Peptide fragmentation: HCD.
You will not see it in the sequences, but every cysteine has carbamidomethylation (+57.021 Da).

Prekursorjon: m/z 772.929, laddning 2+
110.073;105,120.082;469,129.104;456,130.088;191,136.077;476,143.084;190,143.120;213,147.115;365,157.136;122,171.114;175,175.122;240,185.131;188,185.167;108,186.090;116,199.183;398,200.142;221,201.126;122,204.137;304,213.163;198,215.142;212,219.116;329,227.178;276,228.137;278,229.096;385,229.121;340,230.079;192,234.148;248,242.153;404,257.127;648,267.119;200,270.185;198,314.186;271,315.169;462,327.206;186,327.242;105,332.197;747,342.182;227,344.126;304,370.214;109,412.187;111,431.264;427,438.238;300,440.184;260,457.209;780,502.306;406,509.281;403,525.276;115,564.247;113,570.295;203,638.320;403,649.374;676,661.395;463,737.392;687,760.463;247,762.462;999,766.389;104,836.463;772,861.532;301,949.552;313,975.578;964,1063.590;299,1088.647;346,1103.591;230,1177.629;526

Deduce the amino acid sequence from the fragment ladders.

The precursor is at m/z 772.929, its charge is 2+, and its neutral mass is 1543.843 Da.

y series | from C-terminus | start H2O + H+ (19.018):
y1 147.115: +128.097 = K
y2 204.137: +57.022 = G
y3 332.197: +128.060 = Q
y4 431.264: +99.067 = V
y5 502.306: +71.042 = A
y6 649.374: +147.068 = F
y7 762.462: +113.088 = L/I
y8 861.532: +99.070 = V
y9 975.578: +114.046 = N
From the final y ion to the whole peptide (MH+): 569.27 = a gap of unknown composition

b ions read from the N-terminal end; the starting point is a proton (1.007):
b2 229.121: +228.114 = a mass that would fit D + L/I, or E + V
b4 457.209: +228.088 = a mass that would fit M + P, or N + N
b5 570.295: +113.086 = L/I

So far the sequence reads (228.114 Da)(228.088 Da)LNVLFAVQGK, with masses in place of the unread parts. L stands for leucine or isoleucine, which have the same mass.

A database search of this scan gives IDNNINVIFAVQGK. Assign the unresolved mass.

228.114 Da is ID, whose residues add up to 228.111.
228.088 Da is NN, whose residues add up to 228.086.
Peptide mass: 1543.836 Da (calculated).

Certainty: firm, 99%
Ion assignments: immonium F 120.082; y1-H2O 129.104; y1-NH3 130.088; y1 147.115; a2 201.126; y2 204.137; b2 229.121; y3-H2O 314.186; a3 315.169; INV internal 327.206; y3 332.197; NNI internal 342.182; DNN internal 344.126; y4 431.264; b4-NH3 440.184; b4 457.209; y5 502.306; b5 570.295; y6 649.374; y7 762.462; b7-NH3 766.389; y8 861.532; y9 975.578